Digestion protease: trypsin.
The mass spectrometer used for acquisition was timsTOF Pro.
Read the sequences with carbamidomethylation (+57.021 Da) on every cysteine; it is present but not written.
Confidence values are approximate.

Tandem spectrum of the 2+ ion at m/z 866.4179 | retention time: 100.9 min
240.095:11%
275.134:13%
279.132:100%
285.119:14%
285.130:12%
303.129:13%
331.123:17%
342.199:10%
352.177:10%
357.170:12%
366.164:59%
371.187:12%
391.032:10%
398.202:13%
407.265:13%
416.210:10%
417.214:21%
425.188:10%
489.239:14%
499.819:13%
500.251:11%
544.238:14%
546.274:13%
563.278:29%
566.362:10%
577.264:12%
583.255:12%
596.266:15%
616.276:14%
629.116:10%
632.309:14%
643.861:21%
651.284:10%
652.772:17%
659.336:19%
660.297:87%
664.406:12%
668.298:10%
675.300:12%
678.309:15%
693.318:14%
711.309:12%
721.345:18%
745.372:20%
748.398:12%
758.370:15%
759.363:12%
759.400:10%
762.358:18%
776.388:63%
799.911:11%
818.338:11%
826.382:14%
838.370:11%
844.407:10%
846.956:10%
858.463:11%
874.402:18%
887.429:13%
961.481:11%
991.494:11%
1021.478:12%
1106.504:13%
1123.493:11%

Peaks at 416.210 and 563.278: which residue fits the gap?
The interval measures 147.068 and matches phenylalanine (F), residue mass 147.068.

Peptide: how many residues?
15 amino acid residues.

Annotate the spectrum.
275.134 a3, 279.132 y2, 285.119 b3-H2O, 303.129 b3, 331.123 int(QSD), 366.164 y3, 398.202 b4-H2O, 416.210 b4, 489.239 int(FNVQ), 563.278 b5, 660.297 b6-NH3, 748.398 a7, 758.370 b7-H2O, 759.363 b7-NH3, 776.388 b7, 1106.504 b10

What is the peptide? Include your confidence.
SNTLFNVQSDFLSPY [99%]

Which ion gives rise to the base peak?
Assignment for m/z 279.132: y2, i.e. the last 2 residues (PY), charge 1+.

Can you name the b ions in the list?
b3, b4, b5, b7 and b10.

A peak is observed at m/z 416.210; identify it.
Ion b4 is the peak at m/z 416.210: the first 4 residues (SNTL), charge 1+.

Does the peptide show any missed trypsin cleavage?
No missed cleavages.